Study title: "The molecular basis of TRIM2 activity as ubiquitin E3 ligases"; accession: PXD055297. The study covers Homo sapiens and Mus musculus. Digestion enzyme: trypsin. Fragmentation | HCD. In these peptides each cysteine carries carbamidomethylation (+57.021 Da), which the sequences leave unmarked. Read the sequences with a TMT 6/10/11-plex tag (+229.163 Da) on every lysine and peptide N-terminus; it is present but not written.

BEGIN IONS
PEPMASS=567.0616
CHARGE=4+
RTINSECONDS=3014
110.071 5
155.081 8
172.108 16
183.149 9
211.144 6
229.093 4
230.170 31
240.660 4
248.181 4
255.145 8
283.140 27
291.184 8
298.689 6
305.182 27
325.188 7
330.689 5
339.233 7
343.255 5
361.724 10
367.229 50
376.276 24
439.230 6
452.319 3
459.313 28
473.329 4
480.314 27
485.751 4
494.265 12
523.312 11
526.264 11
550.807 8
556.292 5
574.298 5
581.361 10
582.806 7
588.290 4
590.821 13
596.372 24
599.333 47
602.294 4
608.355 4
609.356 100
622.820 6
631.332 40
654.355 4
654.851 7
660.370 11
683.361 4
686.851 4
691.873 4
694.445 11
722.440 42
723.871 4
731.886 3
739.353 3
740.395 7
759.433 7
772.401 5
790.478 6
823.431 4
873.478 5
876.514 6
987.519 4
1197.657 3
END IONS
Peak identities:
110.071: H immonium
155.081: int. PG
183.149: int. LP-28
211.144: int. LP
229.093: int. NN
230.170: intact tag
240.660: b(2)^2
283.140: int. PGQ
298.689: y(3)-64^2
305.182: b(3)^2
325.188: int. PLN
330.689: y(3)^2
339.233: a(1)
361.724: b(4)^2
367.229: b(1)
376.276: y(1)
439.230: int. PLNN
452.319: a(2)
459.313: y(2)-64
480.314: b(2)
494.265: y(6)-64^2
523.312: y(2)
526.264: y(6)^2
550.807: y(7)-64^2
574.298: y(7)-17^2
581.361: a(3)
582.806: y(7)^2
596.372: y(3)-64
599.333: y(8)-64^2
602.294: int. PLNNY
609.356: b(3)
622.820: y(8)-17^2
631.332: y(8)^2
660.370: y(3)
686.851: y(9)-17^2
691.873: y(10)-64^2
694.445: a(4)
722.440: b(4)
723.871: y(10)^2
739.353: int. PLNNYH
740.395: y(11)-64^2
759.433: y(4)-64
772.401: y(11)^2
823.431: y(4)
873.478: y(5)-64
876.514: b(6)
987.519: y(6)-64
1197.657: y(8)-64
Suggested sequence: HLELPGQPLNNYHM(+15.99)K [99%]
Chemical formula: C96[13C]8H163N25[15N]2O27S
Theoretical neutral mass: 2264.2142 Da
Mass error: +1.4 ppm
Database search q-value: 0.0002
Measured neutral mass: 2264.217 Da